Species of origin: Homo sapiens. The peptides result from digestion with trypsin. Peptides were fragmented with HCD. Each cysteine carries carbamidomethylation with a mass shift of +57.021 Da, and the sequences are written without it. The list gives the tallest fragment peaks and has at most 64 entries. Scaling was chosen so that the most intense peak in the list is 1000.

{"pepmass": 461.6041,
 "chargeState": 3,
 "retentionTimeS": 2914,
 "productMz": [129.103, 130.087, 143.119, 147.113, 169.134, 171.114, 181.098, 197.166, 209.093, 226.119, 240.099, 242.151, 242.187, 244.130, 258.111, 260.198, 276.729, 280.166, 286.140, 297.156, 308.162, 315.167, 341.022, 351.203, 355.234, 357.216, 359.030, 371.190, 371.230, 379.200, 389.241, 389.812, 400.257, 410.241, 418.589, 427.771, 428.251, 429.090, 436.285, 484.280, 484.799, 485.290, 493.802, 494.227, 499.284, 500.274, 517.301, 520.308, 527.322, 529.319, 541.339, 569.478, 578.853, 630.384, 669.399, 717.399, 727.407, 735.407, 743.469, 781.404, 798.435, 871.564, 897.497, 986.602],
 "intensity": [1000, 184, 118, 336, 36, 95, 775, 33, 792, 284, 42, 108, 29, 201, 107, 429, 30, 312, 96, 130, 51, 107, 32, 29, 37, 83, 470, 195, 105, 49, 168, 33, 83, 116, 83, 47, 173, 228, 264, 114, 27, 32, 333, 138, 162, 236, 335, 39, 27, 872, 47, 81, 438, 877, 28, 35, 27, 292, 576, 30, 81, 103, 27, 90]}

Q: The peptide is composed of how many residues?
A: 12 residues.

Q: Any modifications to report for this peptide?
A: Modifications to report: none.

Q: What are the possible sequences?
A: EPVADKILQELK (0.99)

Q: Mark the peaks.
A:
129.103: y1-18
130.087: y1-17
143.119: int VA-28
147.113: y1
171.114: int VA
209.093: b2-18
240.099: int QE-18
242.151: int LQ
242.187: y2-18
244.130: int DK
258.111: int QE
260.198: y2
286.140: int VAD
308.162: b3-18
315.167: int ADK
355.234: int ILQ
357.216: int DKI
371.230: y3-18
379.200: b4-18
389.241: y3
418.589: y11(3+)
427.771: y7-17(2+)
428.251: int ADKI
436.285: y7(2+)
484.280: int ILQE
484.799: y8-18(2+)
485.290: y8-17(2+)
493.802: y8(2+)
494.227: b5-18
500.274: y4-17
517.301: y4
520.308: y9-18(2+)
529.319: y9(2+)
578.853: y10(2+)
630.384: y5
735.407: b7-18
743.469: y6
871.564: y7
986.602: y8